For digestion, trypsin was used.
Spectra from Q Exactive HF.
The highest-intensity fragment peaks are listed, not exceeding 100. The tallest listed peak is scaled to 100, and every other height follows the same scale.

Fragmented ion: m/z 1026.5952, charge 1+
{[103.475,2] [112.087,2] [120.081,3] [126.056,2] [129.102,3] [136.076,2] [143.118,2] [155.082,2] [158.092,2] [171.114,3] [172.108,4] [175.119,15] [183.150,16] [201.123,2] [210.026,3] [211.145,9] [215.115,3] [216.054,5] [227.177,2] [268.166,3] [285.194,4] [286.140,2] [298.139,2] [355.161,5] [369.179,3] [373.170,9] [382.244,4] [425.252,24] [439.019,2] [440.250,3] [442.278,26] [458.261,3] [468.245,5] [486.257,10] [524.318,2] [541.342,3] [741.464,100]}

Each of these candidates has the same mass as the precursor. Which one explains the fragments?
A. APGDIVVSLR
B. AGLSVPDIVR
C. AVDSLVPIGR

The peptide is AVDSLVPIGR (C). Tally of matched b and y ions: 1 for A, 1 for B and 8 for C.

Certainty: 99%
Assignments:
ion	m/z
R-NH3 immonium	112.087
a2	143.118
b2	171.114
y1	175.119
PI-CO internal	183.150
SL internal	201.123
PI internal	211.145
PIG internal	268.166
b3	286.140
b4	373.170
y4	442.278
a5	458.261
b5-H2O	468.245
b5	486.257
y5-NH3	524.318
y5	541.342
y7	741.464